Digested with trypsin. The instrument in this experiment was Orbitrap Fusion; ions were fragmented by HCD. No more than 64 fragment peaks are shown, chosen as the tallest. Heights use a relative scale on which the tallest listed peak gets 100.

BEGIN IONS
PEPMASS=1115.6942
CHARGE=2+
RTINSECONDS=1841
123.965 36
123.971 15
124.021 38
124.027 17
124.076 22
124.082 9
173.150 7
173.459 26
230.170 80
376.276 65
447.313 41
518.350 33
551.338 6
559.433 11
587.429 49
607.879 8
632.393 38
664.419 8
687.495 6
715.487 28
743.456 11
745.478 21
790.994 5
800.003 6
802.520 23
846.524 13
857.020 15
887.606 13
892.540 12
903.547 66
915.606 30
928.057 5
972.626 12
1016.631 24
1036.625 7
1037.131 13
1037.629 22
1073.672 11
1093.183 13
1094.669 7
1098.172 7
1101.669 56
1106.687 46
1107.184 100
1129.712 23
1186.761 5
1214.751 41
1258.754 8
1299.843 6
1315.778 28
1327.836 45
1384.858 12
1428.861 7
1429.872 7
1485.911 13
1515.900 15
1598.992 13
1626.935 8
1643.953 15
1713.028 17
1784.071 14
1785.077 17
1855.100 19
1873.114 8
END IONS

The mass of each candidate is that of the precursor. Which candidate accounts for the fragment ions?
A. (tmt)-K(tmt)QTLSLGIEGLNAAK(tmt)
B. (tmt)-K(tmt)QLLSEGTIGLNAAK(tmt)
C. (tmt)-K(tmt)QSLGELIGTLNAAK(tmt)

(tmt)-K(tmt)QSLGELIGTLNAAK(tmt) (C). Matched ions (b and y): 25 for A, 25 for B and 35 for C.

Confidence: 99%
Assignments:
mz,ion
376.276,y1+
447.313,y2+
518.350,y3+
632.393,y4+
745.478,y5+
846.524,y6+
903.547,y7+
1016.631,y8+
1129.712,y9+
1258.754,y10+
1315.778,y11+
1428.861,y12+
1515.900,y13+
1643.953,y14+
587.429,b1+
715.487,b2+
802.520,b3+
915.606,b4+
972.626,b5+
1101.669,b6+
1214.751,b7+
607.879,b7++
1327.836,b8+
664.419,b8++
1384.858,b9+
1485.911,b10+
743.456,b10++
1598.992,b11+
800.003,b11++
1713.028,b12+
857.020,b12++
1784.071,b13+
892.540,b13++
1855.100,b14+
928.057,b14++
1626.935,y14-NH3+
790.994,b11-H2O++
559.433,a1+
687.495,a2+
887.606,a4+
1073.672,a6+
1186.761,a7+
1299.843,a8+
1106.687,precursor-H2O++
1107.184,precursor-NH3++
230.170,intact tag
1429.872,y12+ 13C
1785.077,b13+ 13C